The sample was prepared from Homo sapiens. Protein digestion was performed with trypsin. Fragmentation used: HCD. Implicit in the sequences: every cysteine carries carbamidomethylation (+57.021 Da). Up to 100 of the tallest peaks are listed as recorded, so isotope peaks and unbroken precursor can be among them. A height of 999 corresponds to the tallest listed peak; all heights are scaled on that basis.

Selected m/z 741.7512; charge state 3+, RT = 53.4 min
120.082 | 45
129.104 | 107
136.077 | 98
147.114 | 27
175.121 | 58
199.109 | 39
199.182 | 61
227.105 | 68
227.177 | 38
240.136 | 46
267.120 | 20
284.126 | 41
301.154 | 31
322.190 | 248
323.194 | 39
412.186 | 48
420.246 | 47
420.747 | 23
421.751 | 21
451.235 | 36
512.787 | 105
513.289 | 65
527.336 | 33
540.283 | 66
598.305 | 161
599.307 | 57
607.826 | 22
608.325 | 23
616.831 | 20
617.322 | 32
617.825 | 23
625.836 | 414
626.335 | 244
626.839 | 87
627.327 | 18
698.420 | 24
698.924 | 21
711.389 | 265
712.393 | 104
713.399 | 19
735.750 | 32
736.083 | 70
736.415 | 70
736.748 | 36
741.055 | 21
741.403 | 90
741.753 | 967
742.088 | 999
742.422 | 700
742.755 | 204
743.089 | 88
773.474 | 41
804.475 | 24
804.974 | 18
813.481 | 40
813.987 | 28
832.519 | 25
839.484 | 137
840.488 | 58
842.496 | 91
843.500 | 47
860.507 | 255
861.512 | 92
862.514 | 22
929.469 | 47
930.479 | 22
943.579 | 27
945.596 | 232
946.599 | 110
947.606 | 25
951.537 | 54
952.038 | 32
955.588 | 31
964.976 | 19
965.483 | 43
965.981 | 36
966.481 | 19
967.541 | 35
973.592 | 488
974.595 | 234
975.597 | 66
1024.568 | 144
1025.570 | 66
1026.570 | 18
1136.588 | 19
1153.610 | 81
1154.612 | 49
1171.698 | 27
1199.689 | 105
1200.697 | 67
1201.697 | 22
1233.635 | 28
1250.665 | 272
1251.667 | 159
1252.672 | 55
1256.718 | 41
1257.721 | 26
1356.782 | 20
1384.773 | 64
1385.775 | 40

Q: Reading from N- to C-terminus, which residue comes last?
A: Arginine, written R.

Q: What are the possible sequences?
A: GTVIRVFSIPEGQKLFEFR (0.99)

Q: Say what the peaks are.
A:
- 120.08: immonium F
- 175.12: y1
- 199.11: PE-CO internal
- 227.11: PE internal
- 240.14: b3-H2O
- 284.13: PEG internal
- 322.19: y2
- 323.19: y2 isotope
- 412.19: PEGQ internal
- 420.25: y6++
- 420.75: y6++ isotope
- 451.24: y3
- 512.79: y8++
- 513.29: y8++ isotope
- 527.34: b5
- 540.28: PEGQK internal
- 598.31: y4
- 599.31: y4 isotope
- 616.83: y10-H2O++
- 617.32: y10-NH3++
- 617.83: y10-NH3++ isotope
- 625.84: y10++
- 626.34: y10++ isotope
- 626.84: y10++ 2nd isotope
- 711.39: y5
- 712.39: y5 isotope
- 713.40: y5 2nd isotope
- 735.75: parent-H2O+++
- 736.08: parent-NH3+++
- 736.42: parent-NH3+++ isotope
- 736.75: parent-NH3+++ 2nd isotope
- 741.75: parent+++
- 742.09: parent+++ isotope
- 742.42: parent+++ 2nd isotope
- 742.76: parent+++ 3rd isotope
- 773.47: b7
- 804.48: b15-H2O++
- 804.97: b15-H2O++ isotope
- 813.48: b15++
- 813.99: b15++ isotope
- 839.48: y6
- 840.49: y6 isotope
- 842.50: b8-H2O
- 843.50: b8-H2O isotope
- 860.51: b8
- 861.51: b8 isotope
- 862.51: b8 2nd isotope
- 945.60: a9
- 946.60: a9 isotope
- 947.61: a9 2nd isotope
- 951.54: b17++
- 952.04: b17++ isotope
- 955.59: b9-H2O
- 967.54: y7
- 973.59: b9
- 974.60: b9 isotope
- 975.60: b9 2nd isotope
- 1024.57: y8
- 1025.57: y8 isotope
- 1026.57: y8 2nd isotope
- 1136.59: y9-NH3
- 1153.61: y9
- 1154.61: y9 isotope
- 1171.70: a11
- 1199.69: b11
- 1200.70: b11 isotope
- 1201.70: b11 2nd isotope
- 1233.64: y10-NH3
- 1250.67: y10
- 1251.67: y10 isotope
- 1252.67: y10 2nd isotope
- 1256.72: b12
- 1257.72: b12 isotope
- 1356.78: a13
- 1384.77: b13
- 1385.78: b13 isotope